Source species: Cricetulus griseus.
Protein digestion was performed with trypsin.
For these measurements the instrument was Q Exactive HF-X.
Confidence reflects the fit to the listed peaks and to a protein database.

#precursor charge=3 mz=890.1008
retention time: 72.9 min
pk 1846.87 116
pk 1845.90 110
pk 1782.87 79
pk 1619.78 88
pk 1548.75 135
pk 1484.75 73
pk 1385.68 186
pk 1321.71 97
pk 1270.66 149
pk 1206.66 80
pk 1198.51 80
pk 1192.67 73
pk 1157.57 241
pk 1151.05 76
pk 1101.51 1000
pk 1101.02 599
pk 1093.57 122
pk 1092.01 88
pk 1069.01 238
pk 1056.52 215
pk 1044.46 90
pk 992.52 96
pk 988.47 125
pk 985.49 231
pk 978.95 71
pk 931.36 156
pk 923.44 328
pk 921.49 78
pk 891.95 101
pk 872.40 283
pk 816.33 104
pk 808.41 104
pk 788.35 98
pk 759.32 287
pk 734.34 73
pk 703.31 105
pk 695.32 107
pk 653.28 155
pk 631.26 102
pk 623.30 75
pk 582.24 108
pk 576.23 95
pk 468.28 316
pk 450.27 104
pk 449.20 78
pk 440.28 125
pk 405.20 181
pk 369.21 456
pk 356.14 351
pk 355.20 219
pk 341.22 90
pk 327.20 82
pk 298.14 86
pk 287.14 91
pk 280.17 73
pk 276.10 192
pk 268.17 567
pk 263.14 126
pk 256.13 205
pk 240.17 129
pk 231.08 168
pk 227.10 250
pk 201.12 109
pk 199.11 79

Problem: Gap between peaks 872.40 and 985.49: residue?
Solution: The spacing of 113.09 matches leucine or isoleucine (L/I), whose residue mass is 113.08.

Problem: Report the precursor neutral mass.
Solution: 2667.281 Da, the result of (m/z minus 1.00728) times 3.

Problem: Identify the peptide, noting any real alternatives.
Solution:
  LSPAVPEEPEAYDLTALIQM(+15.99)DGHR | confident, 99%

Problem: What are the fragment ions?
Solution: 1101.51: y19(2+) isotope | 1101.02: y19(2+) | 268.17: int. PAV | 369.21: b4 | 356.14: int. PEE | 923.44: y16(2+) | 468.28: b5 | 759.32: y6 | 872.40: y7 | 1157.57: y10 | 1069.01: y19-64(2+) | 985.49: y8 | 355.20: int. SPAV | 1056.52: y9 | 256.13: int. SPA | 1385.68: y12 | 653.28: int. PEEPEA | 1270.66: y11 | 1548.75: y13 | 440.28: a5 | 1093.57: y10-64 | 201.12: b2 | 582.24: int. PEEPE | 695.32: y6-64 | 450.27: b5-18 | 808.41: y7-64 | 631.26: y5 | 992.52: y9-64 | 576.23: int. PEAYD | 341.22: a4 | 1619.78: y14 | 1092.01: y19-18(2+) | 298.14: int. PEA | 1206.66: y11-64 | 921.49: y8-64 | 623.30: int. PAVPEE | 1484.75: y13-64 | 280.17: b3-18 | 978.95: y17-18(2+)

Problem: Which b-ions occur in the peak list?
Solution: b2, b4 and b5.